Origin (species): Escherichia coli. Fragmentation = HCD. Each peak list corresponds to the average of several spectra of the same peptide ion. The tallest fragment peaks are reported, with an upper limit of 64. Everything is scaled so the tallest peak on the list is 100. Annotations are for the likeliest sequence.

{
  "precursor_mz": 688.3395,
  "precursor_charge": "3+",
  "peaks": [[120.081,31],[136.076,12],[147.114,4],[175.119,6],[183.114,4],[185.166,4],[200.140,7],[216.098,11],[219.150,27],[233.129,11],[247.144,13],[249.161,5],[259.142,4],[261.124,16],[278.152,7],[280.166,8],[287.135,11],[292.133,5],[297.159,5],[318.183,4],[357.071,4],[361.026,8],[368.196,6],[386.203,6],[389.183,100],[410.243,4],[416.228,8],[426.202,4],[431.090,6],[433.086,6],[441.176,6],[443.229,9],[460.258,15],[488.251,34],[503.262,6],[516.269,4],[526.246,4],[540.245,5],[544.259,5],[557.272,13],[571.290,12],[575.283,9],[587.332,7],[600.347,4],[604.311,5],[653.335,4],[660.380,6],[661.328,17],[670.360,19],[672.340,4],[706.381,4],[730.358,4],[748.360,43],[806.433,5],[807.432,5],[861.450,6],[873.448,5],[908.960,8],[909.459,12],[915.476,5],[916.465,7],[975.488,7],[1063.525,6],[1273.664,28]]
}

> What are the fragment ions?
mz,ion
136.076,imm(Y)
175.119,y(1)
216.098,b(3)
259.142,a(4)
287.135,b(4)
368.196,b(5)-H2O
386.203,b(5)
416.228,y(4)
426.202,internal-PDVN
488.251,y(10)++
503.262,y(5)
604.311,y(6)
661.328,y(7)
730.358,y(8)-H2O
748.360,y(8)
861.450,y(9)
915.476,y(18)-H2O++
975.488,y(10)

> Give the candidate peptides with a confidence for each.
SAGAVYIDPDVNISGTSPSGR
Estimated confidence: 99%